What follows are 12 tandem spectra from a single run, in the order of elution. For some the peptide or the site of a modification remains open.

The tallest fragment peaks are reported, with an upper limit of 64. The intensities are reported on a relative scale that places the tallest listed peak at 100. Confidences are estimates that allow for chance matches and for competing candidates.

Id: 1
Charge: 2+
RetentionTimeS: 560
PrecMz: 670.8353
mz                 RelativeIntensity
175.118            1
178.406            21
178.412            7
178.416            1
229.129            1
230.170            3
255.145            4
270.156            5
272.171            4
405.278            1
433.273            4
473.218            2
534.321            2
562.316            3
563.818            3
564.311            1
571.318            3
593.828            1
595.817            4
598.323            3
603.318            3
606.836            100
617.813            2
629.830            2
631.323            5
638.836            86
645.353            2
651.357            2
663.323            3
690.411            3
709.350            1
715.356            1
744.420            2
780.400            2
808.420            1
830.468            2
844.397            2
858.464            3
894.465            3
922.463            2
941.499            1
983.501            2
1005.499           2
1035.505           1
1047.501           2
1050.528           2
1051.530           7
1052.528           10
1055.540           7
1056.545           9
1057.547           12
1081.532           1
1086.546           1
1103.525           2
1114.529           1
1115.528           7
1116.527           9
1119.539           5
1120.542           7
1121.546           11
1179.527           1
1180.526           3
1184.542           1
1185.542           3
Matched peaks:
y1 +R 175.118
y2 +P 272.171
b1 +(tmtpro)-Q 433.273
b2 +E 562.316
b3 +M(ox) 709.350
b4 +V 808.420
b5 +N 922.463
y2-NH3 255.145
y6-CH4SO 715.356
y7-CH4SO 844.397
b3-CH4SO 645.353
b4-CH4SO 744.420
b5-CH4SO 858.464
b6-CH4SO 1005.499
a1 405.278
a2 534.321
a5 894.465
p-CH4SO++ 638.836
Interpretation: (tmtpro)-QEM(ox)VNM(ox)PR
Match probability: 0.90
Runners-up: none found
Calculated mass: 1339.6549 Da
Organism: Homo sapiens

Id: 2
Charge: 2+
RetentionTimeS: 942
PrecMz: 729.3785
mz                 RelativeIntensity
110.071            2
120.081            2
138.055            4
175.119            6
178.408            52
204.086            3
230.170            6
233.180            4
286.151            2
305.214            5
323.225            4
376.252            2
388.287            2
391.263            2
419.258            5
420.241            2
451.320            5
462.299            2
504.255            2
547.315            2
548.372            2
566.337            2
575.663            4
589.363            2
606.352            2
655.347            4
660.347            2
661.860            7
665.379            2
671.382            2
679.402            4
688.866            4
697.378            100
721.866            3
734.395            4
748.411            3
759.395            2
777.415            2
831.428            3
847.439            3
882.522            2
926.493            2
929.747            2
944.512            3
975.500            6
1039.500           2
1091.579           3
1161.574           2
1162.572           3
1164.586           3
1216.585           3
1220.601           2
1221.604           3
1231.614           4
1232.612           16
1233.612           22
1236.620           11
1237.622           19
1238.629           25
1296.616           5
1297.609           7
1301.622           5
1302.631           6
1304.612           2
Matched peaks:
y1 +R 175.119
y8 1039.500
b1 +(tmtpro)-N 419.258
b2 +Q 547.315
y2-NH3 286.151
y5-NH3 660.347
y7-CH4SO 847.439
y8-CH4SO 975.500
b5-CH4SO 831.428
b6-CH4SO 944.512
b7-CH4SO 1091.579
a1 391.263
a3 606.352
p-CH4SO++ 697.378
imm(F) 120.081
intact tag 305.214
Interpretation: (tmtpro)-NQSM(ox)NLFQR
Match probability: 0.90
Runners-up: none found
Calculated mass: 1456.7417 Da
Organism: Homo sapiens

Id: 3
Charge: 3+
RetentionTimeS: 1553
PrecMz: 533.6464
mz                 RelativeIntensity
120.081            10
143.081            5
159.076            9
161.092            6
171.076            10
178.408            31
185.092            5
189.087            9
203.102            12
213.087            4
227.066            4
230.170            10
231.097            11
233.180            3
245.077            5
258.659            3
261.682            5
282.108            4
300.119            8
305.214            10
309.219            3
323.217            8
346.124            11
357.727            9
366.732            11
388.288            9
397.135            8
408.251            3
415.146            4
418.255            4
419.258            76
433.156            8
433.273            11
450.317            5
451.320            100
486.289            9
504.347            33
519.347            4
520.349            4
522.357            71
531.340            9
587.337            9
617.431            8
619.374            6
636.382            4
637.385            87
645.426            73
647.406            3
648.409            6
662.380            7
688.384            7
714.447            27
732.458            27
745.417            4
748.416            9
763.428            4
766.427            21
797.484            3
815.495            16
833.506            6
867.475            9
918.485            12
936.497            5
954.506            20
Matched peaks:
y1 +K(tmtpro) 451.320
y2 +A 522.357
y2++ 261.682
y3 +D 637.385
y4 +E 766.427
y5 +T 867.475
y6 +S 954.506
b1 +(tmtpro)-N 419.258
b3 +II 645.426
b4 +S 732.458
b5 +T 833.506
y3-H2O 619.374
y4-H2O 748.416
y6-H2O 936.497
b4-H2O 714.447
b5-H2O 815.495
a2 504.347
a3 617.431
internal ST-CO 161.092
internal ST-H2O 171.076
internal ST 189.087
internal TE-CO 203.102
internal TE-H2O 213.087
internal ED-H2O 227.066
internal TE 231.097
internal ED 245.077
internal TED 346.124
internal STED 433.156
intact tag 305.214
Interpretation: (tmtpro)-NIISTEDAK(tmtpro)
Match probability: 0.99
Runners-up: none found
Calculated mass: 1597.9172 Da
Organism: Homo sapiens

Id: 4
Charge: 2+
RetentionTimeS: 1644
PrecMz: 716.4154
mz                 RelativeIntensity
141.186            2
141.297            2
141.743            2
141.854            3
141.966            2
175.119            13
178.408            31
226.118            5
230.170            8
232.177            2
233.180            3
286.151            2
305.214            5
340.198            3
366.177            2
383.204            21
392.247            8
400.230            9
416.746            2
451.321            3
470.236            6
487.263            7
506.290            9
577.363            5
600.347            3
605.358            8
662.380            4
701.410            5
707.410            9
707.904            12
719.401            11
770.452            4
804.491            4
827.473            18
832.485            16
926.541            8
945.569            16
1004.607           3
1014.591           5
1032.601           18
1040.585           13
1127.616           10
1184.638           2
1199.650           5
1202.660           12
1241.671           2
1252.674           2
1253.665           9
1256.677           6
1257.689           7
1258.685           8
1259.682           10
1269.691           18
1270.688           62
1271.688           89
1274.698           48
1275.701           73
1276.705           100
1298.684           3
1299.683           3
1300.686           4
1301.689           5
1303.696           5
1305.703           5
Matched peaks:
y1 +R 175.119
y3 +PQ 400.230
y4 +S 487.263
y5 +L 600.347
y7 +GL 770.452
y8 +G 827.473
y9 +V 926.541
y10 +N 1040.585
b1 +(tmtpro)-S 392.247
b2 +N 506.290
b3 +V 605.358
b4 +G 662.380
b5 +G 719.401
b6 +L 832.485
b7 +L 945.569
b8 +S 1032.601
y2-NH3 286.151
y3-NH3 383.204
y4-NH3 470.236
b8-H2O 1014.591
a3 577.363
a6 804.491
a8 1004.607
p-H2O++ 707.410
p-NH3++ 707.904
intact tag 305.214
Interpretation: (tmtpro)-SNVGGLLSPQR
Match probability: 0.99
Runners-up: none found
Calculated mass: 1430.8166 Da
Organism: Homo sapiens

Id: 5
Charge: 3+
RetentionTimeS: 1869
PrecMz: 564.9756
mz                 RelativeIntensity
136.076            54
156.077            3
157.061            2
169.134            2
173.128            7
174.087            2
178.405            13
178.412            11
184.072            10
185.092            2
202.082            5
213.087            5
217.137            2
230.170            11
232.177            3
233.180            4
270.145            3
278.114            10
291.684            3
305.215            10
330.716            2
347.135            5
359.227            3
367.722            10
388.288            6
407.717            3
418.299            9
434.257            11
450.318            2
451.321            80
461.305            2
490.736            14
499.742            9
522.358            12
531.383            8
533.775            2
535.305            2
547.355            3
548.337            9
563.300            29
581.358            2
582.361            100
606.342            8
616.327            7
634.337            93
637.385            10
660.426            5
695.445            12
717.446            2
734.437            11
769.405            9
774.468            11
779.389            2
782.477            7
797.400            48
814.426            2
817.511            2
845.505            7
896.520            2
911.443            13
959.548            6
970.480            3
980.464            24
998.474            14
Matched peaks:
y1 +K(tmtpro) 451.321
y2 +M 582.361
y2++ 291.684
y3 +L 695.445
y4 +S 782.477
y5 +N 896.520
b1 +(tmtpro)-E 434.257
b2 +E 563.300
b3 +A 634.337
b4 +Y 797.400
b5 +N 911.443
b6 +S 998.474
b3-H2O 616.327
b4-H2O 779.389
b6-H2O 980.464
a2 535.305
a3 606.342
a4 769.405
a6 970.480
internal NS-CO 174.087
internal NS-H2O 184.072
internal NS 202.082
internal YN 278.114
imm(Y) 136.076
intact tag 305.215
Interpretation: (tmtpro)-EEAYNSLMK(tmtpro)
Match probability: 0.99
Runners-up: none found
Calculated mass: 1691.9050 Da
Organism: Homo sapiens

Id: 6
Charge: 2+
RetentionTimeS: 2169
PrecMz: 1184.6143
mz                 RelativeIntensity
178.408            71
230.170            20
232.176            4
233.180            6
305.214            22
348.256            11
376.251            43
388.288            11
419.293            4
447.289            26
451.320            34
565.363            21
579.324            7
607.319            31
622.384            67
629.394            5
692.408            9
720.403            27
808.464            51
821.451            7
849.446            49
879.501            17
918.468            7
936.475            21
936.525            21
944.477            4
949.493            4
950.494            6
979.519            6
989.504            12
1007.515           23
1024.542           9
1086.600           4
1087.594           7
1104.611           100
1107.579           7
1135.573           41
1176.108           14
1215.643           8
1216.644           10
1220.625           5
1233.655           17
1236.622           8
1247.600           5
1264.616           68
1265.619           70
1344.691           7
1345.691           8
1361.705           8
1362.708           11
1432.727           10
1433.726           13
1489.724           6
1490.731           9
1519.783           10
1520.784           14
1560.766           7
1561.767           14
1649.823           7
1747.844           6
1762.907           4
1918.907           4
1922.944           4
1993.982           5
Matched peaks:
y1 +K(tmtpro) 451.320
y2 +N 565.363
y3 +G 622.384
y4 +W 808.464
y5 +A 879.501
y6 +G 936.525
y8 +PA 1104.611
y9 +E 1233.655
y10 +Q 1361.705
y12 +SA 1519.783
b1 +(tmtpro)-A 376.251
b2 +A 447.289
b3 +C(cam) 607.319
b4 +L 720.403
b5 +E 849.446
b6 +S 936.475
b7 +A 1007.515
b8 +Q 1135.573
b9 +E 1264.616
b12 +PAG 1489.724
b13 +A 1560.766
y8-NH3 1087.594
y9-H2O 1215.643
y10-NH3 1344.691
b6-H2O 918.468
b7-H2O 989.504
b9-NH3 1247.600
a1 348.256
a2 419.293
a3 579.324
a4 692.408
a5 821.451
a7 979.519
a8 1107.579
a9 1236.622
p-NH3++ 1176.108
intact tag 305.214
y9-H2O isotope 1216.644
b9 isotope 1265.619
y10-NH3 isotope 1345.691
y10 isotope 1362.708
b12 isotope 1490.731
y12 isotope 1520.784
Interpretation: (tmtpro)-AAC(cam)LESAQEPAGAWGNK(tmtpro)
Match probability: 0.99
Runners-up: none found
Calculated mass: 2367.2138 Da
Organism: Homo sapiens

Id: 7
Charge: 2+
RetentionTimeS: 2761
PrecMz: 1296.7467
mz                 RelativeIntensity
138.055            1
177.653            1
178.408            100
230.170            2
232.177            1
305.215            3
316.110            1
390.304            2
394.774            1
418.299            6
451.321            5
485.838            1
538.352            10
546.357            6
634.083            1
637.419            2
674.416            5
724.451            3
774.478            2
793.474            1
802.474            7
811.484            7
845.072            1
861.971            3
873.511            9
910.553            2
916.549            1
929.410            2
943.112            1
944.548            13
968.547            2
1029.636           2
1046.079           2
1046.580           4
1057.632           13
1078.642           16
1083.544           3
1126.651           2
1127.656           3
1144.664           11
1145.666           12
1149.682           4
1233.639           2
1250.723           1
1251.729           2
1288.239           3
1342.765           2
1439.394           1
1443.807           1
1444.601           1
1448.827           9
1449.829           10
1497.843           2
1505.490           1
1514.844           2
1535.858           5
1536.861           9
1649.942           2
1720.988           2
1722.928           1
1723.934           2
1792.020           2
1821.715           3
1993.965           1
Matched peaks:
y1 +K(tmtpro) 451.321
y2 +S 538.352
y3 +V 637.419
y4 +S 724.451
y5 +S 811.484
y6 +V 910.553
y8 +PA 1078.642
y9 +A 1149.682
y10 +T 1250.723
y12 +PT 1448.827
y13 +S 1535.858
b1 +(tmtpro)-L 418.299
b2 +Q 546.357
b3 +Q 674.416
b4 +Q 802.474
b5 +A 873.511
b6 +A 944.548
b7 +L 1057.632
b8 +S 1144.664
b10 +PT 1342.765
b11 +T 1443.807
b12 +A 1514.844
y5-H2O 793.474
b8-H2O 1126.651
a1 390.304
a4 774.478
a6 916.549
a7 1029.636
p-NH3++ 1288.239
intact tag 305.215
b8-H2O isotope 1127.656
b8 isotope 1145.666
y10 isotope 1251.729
y12 isotope 1449.829
Interpretation: (tmtpro)-LQQQAALSPTTAPAVSSVSK(tmtpro)
Match probability: 0.99
Runners-up: none found
Calculated mass: 2591.4780 Da
Organism: Homo sapiens

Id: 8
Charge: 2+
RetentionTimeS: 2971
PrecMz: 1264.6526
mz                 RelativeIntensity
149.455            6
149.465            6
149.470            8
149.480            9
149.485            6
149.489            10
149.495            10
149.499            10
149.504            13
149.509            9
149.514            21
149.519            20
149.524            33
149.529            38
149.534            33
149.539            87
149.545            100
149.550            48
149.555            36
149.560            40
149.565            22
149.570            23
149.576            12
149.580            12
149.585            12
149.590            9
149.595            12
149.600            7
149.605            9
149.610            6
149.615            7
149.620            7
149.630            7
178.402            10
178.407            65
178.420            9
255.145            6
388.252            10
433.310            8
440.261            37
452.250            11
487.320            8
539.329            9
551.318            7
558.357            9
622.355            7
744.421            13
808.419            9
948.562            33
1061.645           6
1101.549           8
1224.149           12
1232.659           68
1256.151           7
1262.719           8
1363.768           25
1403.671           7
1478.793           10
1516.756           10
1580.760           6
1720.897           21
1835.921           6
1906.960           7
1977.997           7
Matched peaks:
y4 440.261
y5 +V 539.329
y9 948.562
y10 +L 1061.645
y12 +SN 1262.719
y13 +T 1363.768
y14 +D 1478.793
y16 +NQ 1720.897
y17 +D 1835.921
y18 +A 1906.960
y19 +A 1977.997
b1 +(tmtpro)-M(ox) 452.250
b2 +V 551.318
b3 +A 622.355
b5 +AD 808.419
b12 1580.760
y2-NH3 255.145
b2-CH4SO 487.320
b3-CH4SO 558.357
b5-CH4SO 744.421
b8-CH4SO 1101.549
b11-CH4SO 1403.671
b12-CH4SO 1516.756
p-CH4SO++ 1232.659
p-NH3++ 1256.151
Interpretation: (tmtpro)-M(ox)VAADNQDTSNLPQLAVPAPR
Match probability: 0.90
Runners-up: none found
Calculated mass: 2527.3025 Da
Organism: Homo sapiens

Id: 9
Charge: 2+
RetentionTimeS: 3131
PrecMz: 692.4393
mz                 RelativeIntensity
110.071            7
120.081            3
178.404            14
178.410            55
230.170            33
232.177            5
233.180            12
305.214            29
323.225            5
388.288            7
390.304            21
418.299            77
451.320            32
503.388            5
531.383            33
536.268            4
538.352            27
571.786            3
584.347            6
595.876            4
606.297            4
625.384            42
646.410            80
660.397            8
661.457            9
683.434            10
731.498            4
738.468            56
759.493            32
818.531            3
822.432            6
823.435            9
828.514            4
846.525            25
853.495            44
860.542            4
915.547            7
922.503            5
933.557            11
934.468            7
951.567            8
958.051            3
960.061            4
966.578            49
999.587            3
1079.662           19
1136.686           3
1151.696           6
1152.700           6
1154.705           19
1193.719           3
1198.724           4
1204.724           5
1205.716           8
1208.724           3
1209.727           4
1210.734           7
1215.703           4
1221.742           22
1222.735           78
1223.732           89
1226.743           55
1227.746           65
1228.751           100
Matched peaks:
y1 +K(tmtpro) 451.320
y2 +S 538.352
y3 +S 625.384
y4 +L 738.468
y5 +D 853.495
y6 +I 966.578
b1 +(tmtpro)-L 418.299
b2 +I 531.383
b3 +D 646.410
b4 +L 759.493
b5 +S 846.525
b6 +S 933.557
b5-H2O 828.514
b6-H2O 915.547
a1 390.304
a2 503.388
a4 731.498
a5 818.531
p-H2O++ 683.434
intact tag 305.214
Interpretation: (tmtpro)-LIDLSSK(tmtpro)
Match probability: 0.50
Runners-up: (tmtpro)-LIDISSK(tmtpro) (0.50)
The sequence fits with Ile and with Leu.

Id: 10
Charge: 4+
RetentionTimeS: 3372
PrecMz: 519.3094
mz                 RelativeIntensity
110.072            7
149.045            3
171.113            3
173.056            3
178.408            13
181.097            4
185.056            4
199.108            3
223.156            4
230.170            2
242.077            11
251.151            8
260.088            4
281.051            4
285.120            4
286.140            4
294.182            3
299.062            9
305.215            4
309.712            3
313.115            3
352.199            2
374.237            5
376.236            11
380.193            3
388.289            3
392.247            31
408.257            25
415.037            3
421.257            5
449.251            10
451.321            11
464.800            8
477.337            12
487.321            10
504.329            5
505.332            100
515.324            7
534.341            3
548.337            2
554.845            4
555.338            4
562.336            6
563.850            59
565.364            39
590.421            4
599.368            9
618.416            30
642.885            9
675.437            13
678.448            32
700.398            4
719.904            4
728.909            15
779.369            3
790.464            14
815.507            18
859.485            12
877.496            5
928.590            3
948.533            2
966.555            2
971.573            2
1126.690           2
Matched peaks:
y1 +K(tmtpro) 451.321
y2 +N 565.364
y3 +L 678.448
y4 +H 815.507
y4++ 408.257
y5 +L 928.590
y5++ 464.800
y6++ +T 515.324
y7 +P 1126.690
y7++ 563.850
y7+++ 376.236
y8++ +A 599.368
y9++ +S 642.885
y10++ +D 700.398
y11++ +G 728.909
b1 +(tmtpro)-S 392.247
b2 +L 505.332
b3 +L 618.416
b4 +G 675.437
b5 +D 790.464
b6 +S 877.496
b7 +A 948.533
y2-NH3 548.337
y7-H2O++ 554.845
y7-NH3++ 555.338
y11-H2O++ 719.904
b2-H2O 487.321
b6-H2O 859.485
a2 477.337
a3 590.421
internal LG 171.113
internal GD 173.056
internal PT-H2O 181.097
internal PT 199.108
internal LH-CO 223.156
internal GDS-H2O 242.077
internal LH 251.151
internal GDS 260.088
internal LGD 286.140
internal TLH 352.199
internal PTLH 449.251
internal PTLHL 562.336
imm(H) 110.072
intact tag 305.215
Interpretation: (tmtpro)-SLLGDSAPTLHLNK(tmtpro)
Match probability: 0.99
Runners-up: none found
Calculated mass: 2073.2079 Da
Organism: Homo sapiens

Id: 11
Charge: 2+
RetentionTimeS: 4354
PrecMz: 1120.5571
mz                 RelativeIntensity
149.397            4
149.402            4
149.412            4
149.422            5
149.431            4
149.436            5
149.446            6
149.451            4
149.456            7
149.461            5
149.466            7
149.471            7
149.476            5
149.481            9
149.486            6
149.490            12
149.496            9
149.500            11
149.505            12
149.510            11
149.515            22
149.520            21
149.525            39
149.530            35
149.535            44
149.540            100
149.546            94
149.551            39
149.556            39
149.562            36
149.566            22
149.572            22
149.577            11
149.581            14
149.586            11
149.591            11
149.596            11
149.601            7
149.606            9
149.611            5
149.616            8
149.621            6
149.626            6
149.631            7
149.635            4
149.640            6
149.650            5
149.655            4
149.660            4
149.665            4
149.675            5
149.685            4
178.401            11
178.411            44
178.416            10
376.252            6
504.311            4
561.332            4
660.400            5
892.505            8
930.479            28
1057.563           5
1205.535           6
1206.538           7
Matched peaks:
y8 930.479
y10 +C(cam)D 1205.535
b1 +(tmtpro)-A 376.252
b2 +Q 504.311
b3 +G 561.332
b4 +V 660.400
y10 isotope 1206.538
Interpretation: (tmtpro)-AQGVLFDC(cam)DGVLWNGER
Match probability: 0.90
Runners-up: none found
Calculated mass: 2239.1016 Da
Organism: Homo sapiens

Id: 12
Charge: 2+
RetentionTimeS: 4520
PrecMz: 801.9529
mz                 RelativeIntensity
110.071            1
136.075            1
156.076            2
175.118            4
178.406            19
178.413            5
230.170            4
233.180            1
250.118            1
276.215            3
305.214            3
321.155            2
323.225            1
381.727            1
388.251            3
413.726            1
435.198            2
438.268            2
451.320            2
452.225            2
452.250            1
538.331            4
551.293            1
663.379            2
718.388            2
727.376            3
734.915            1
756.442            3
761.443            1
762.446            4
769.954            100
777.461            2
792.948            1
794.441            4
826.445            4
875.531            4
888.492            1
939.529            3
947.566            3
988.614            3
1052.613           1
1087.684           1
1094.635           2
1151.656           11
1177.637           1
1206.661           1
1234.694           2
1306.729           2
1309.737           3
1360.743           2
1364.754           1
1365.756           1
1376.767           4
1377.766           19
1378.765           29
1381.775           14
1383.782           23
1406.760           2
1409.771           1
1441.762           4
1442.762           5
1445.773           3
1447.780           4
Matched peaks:
y1 +R 175.118
y3 +NY 452.225
y4 +V 551.293
y6 +LL 777.461
y8 +AV 947.566
y9 +F 1094.635
y10 +G 1151.656
b1 +(tmtpro)-M(ox) 452.250
b4 +GFA 727.376
b5 +V 826.445
b6 +L 939.529
b7 +L 1052.613
y2-NH3 321.155
y3-NH3 435.198
b4-CH4SO 663.379
b5-CH4SO 762.446
b6-CH4SO 875.531
b7-CH4SO 988.614
b8-CH4SO 1087.684
p-CH4SO++ 769.954
p-H2O++ 792.948
imm(Y) 136.075
intact tag 305.214
Interpretation: (tmtpro)-M(ox)GFAVLLVNYR
Match probability: 0.90
Runners-up: none found
Calculated mass: 1601.8924 Da
Organism: Homo sapiens

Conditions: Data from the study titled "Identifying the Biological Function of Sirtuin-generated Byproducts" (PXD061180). Taxon: Homo sapiens. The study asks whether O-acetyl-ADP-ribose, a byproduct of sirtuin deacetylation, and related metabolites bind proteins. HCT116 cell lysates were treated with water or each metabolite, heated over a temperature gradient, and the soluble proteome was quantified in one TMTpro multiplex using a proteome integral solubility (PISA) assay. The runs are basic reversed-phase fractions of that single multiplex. Sample conditions: strain: HCT116; material: cell lysate; extract: soluble fraction after 48-58 °C heat gradient; multiplexed treatments: water control, O-acetyl-ADP-ribose, ADP-ribose, nicotinamide, NAD, AMP (1 mM each). Proteolysis: trypsin. Instrument = Orbitrap Fusion Lumos; fragmentation = HCD.